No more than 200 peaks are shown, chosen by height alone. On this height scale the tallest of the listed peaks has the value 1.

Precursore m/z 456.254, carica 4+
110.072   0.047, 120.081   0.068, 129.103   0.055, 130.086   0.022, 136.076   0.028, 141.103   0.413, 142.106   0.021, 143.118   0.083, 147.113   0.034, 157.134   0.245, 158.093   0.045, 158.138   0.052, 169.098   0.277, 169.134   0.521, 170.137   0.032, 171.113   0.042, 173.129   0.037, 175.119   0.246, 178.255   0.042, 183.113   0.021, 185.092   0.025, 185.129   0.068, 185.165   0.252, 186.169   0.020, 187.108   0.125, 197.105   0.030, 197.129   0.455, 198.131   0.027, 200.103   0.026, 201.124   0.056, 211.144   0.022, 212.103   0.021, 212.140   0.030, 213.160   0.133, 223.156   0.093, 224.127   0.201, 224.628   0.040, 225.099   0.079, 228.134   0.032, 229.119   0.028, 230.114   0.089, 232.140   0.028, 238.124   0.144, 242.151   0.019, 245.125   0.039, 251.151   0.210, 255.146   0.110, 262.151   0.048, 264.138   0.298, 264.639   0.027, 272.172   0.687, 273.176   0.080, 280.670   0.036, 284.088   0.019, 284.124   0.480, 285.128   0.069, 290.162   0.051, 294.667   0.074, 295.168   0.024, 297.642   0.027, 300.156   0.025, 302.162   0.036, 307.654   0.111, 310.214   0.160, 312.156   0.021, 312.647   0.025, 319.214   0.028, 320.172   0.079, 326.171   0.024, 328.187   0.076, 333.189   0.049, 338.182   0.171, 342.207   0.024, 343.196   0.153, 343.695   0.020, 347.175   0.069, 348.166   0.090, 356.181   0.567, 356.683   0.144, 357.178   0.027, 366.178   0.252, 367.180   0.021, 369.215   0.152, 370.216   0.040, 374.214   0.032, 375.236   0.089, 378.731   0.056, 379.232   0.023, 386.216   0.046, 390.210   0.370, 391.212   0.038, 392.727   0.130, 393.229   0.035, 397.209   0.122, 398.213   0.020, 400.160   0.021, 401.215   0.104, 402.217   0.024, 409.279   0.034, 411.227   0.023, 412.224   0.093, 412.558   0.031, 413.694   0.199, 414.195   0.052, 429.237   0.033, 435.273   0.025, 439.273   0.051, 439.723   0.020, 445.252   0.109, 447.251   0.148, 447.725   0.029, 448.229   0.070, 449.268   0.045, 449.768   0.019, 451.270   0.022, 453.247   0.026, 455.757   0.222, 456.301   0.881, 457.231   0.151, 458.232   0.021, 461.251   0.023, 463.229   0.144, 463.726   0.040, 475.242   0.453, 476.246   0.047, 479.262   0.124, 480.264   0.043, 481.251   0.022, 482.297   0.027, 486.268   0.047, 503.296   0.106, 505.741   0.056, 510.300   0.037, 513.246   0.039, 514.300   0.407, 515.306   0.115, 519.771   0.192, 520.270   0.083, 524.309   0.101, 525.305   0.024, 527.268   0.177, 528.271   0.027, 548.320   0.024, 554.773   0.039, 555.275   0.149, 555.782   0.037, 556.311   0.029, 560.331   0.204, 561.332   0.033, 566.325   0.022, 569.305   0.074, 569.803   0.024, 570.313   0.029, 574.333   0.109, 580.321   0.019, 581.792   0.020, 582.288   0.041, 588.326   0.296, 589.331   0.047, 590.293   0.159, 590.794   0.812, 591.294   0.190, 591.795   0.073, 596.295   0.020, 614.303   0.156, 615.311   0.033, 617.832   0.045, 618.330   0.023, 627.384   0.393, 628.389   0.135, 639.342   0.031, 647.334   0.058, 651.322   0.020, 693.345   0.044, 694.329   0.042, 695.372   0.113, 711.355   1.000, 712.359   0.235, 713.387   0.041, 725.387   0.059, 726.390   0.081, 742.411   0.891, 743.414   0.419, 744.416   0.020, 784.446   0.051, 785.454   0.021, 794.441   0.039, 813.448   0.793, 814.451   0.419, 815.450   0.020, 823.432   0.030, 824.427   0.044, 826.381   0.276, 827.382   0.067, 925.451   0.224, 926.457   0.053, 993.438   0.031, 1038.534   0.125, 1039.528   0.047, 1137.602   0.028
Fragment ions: 175.119 -> y1 | 232.140 -> y2 | 333.189 -> y3 | 390.210 -> y4 | 527.268 -> y5 | 264.138 -> y5^2+ | 614.303 -> y6 | 307.654 -> y6^2+ | 711.355 -> y7 | 356.181 -> y7^2+ | 826.381 -> y8 | 413.694 -> y8^2+ | 925.451 -> y9 | 463.229 -> y9^2+ | 1038.534 -> y10 | 519.771 -> y10^2+ | 1137.602 -> y11 | 569.305 -> y11^2+ | 617.832 -> y12^2+ | 412.224 -> y12^3+ | 251.151 -> b2 | 338.182 -> b3 | 475.242 -> b4 | 238.124 -> b4^2+ | 588.326 -> b5 | 294.667 -> b5^2+ | 343.196 -> b6^2+ | 784.446 -> b7 | 392.727 -> b7^2+ | 262.151 -> b7^3+ | 449.268 -> b8^2+ | 824.427 -> b16^2+ | 158.093 -> y1-NH3 | 596.295 -> y6-H2O | 693.345 -> y7-H2O | 694.329 -> y7-NH3 | 347.175 -> y7-H2O^2+ | 320.172 -> b3-H2O | 229.119 -> b4-H2O^2+ | 223.156 -> a2 | 560.331 -> a5 | 310.214 -> int LPV | 312.156 -> int VDP | 328.187 -> int IVD | 409.279 -> int PVIV | 451.270 -> int LSHL | 524.309 -> int PVIVD | 110.072 -> H immonium | 264.639 -> y5^2+ isotope | 295.168 -> b5^2+ isotope | 343.695 -> b6^2+ isotope | 356.683 -> y7^2+ isotope | 391.212 -> y4 isotope | 393.229 -> b7^2+ isotope | 412.558 -> y12^3+ isotope | 414.195 -> y8^2+ isotope | 449.768 -> b8^2+ isotope | 463.726 -> y9^2+ isotope | 476.246 -> b4 isotope | 520.270 -> y10^2+ isotope | 528.271 -> y5 isotope | 561.332 -> a5 isotope | 569.803 -> y11^2+ isotope | 589.331 -> b5 isotope | 615.311 -> y6 isotope | 618.330 -> y12^2+ isotope | 712.359 -> y7 isotope | 785.454 -> b7 isotope | 827.382 -> y8 isotope | 926.457 -> y9 isotope
Suggested sequence: HLSHLPVIVDPSHGTGR (fairly confident, 90%)
Modifications: none | Share of listed intensity explained: 36% | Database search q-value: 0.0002 | Protein match: 3-deoxy-D-arabinoheptulosonate-7-phosphate synthase (Moth_1335, Q2RIU1) | Residues: 260-276 | Precursor neutral mass: 1820.987 Da

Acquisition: The sample comes from Moorella thermoacetica ATCC 39073. Sample details: strain: ATCC 39073. Cleavage enzyme: trypsin. The mass spectrometer used was Orbitrap Fusion Lumos, with HCD as the fragmentation method.